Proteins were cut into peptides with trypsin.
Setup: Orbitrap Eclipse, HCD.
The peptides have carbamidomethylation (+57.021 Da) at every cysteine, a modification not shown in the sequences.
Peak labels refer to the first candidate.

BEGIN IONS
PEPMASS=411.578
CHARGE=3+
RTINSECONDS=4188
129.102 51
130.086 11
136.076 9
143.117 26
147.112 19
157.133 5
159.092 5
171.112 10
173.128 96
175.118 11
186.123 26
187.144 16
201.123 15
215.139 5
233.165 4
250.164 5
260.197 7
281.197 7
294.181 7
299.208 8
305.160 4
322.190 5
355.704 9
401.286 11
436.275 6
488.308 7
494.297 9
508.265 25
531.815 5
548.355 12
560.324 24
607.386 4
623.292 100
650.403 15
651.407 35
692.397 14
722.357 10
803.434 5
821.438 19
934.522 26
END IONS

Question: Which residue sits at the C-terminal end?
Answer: K, lysine.

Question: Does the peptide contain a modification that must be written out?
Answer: No reportable modification.

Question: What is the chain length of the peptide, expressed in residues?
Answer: Its length is 11 residues.

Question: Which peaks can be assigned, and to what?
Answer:
- 147.112: y1
- 260.197: y2
- 488.308: y4
- 692.397: y6
- 821.438: y7
- 934.522: y8
- 531.815: y9++
- 560.324: y10++
- 171.112: b2
- 299.208: b3
- 129.102: y1-H2O
- 130.086: y1-NH3
- 803.434: y7-H2O
- 281.197: b3-H2O
- 143.117: a2

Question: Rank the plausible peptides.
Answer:
1) IGKIEGFEVLK: confident, 99%